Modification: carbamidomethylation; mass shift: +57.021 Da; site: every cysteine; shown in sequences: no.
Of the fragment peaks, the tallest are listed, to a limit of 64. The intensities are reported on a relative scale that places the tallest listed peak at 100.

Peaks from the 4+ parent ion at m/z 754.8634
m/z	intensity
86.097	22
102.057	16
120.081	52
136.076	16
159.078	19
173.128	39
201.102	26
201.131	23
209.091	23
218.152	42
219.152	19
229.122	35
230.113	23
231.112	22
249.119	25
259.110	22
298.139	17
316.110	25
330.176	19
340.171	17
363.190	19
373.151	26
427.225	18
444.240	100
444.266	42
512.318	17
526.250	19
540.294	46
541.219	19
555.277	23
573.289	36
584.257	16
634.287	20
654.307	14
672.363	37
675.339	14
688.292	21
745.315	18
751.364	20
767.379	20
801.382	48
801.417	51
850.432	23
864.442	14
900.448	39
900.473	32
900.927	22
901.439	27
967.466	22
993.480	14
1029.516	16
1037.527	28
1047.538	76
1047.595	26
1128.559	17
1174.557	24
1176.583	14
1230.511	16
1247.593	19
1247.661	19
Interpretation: SLEPLPSSGPDFGGLGEEAEFVEVEPEAK - 90%
Chemical formula: C134H202N30O49
Theoretical neutral mass: 3015.4237 Da
Intensity explained: 39%
Backbone bonds with an ion: 10 of 28
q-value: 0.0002
Protein match: Sorting and assembly machinery component 50 homolog (SAMM50, Q9Y512)
Position in protein: 8-36
Organism: Homo sapiens
Residues whose order the peaks leave open: S1-P4, P6-E18, V22-E23, P26-E27, A28-K29
Annotation: imm L/I (86.10), imm E (102.06), imm F (120.08), a2 (173.13), y2 (218.15), PEA internal (298.14), b4 (427.23), y4 (444.24), b5 (540.29), y5-18 (555.28), y5 (573.29), y6 (672.36), b9-18 (850.43), y8 (900.47), y9-18 (1029.52), y9 (1047.54), y10 (1176.58), y11 (1247.59)

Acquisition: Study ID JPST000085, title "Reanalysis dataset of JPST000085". The sample was obtained from Homo sapiens. Recorded for this sample: strain: 585A1 induced pluripotent stem cell line; material: cells. Enzyme used for proteolysis: trypsin. What were the spectra measured on? TripleTOF 5600.